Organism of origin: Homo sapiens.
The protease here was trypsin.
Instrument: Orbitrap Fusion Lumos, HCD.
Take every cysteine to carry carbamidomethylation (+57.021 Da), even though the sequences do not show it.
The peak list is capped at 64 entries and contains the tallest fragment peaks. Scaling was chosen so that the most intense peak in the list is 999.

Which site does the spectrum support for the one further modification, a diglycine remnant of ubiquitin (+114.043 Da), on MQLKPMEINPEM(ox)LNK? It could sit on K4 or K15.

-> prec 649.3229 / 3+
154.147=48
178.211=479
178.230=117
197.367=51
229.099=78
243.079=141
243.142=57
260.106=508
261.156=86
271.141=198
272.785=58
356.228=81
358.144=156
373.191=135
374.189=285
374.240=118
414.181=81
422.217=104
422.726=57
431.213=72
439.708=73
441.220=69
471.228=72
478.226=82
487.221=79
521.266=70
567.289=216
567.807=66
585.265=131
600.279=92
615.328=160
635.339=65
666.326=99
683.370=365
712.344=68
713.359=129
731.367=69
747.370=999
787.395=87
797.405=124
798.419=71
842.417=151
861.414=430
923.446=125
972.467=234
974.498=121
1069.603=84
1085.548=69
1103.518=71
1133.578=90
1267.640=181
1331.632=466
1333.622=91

It is K4, and not K15, that fits y6^2 at 374.189, y6 at 747.370 and y11 at 1331.632. The answer is K4, corresponding to MQLK(gg)PMEINPEM(ox)LNK.

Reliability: high, 99%
Assigned peaks: 747.370 = y6, 260.106 = b2, 1331.632 = y11, 861.414 = y7, 683.370 = y6-CH4SO, 374.189 = y6^2, 972.467 = b7, 1267.640 = y11-CH4SO, 615.328 = b4, 358.144 = internal-PME, 243.079 = b2-NH3, 373.191 = b3, 974.498 = y8, 374.240 = y3, 422.217 = b6^2, 666.326 = y11^2, 600.279 = internal-K(gg)PME, 787.395 = y12^2, 261.156 = y2, 478.226 = b7-NH3^2, 356.228 = y3-H2O, 487.221 = internal-PEM(ox)L, 229.099 = internal-PM, 471.228 = internal-PMEI, 431.213 = y7^2, 1085.548 = b8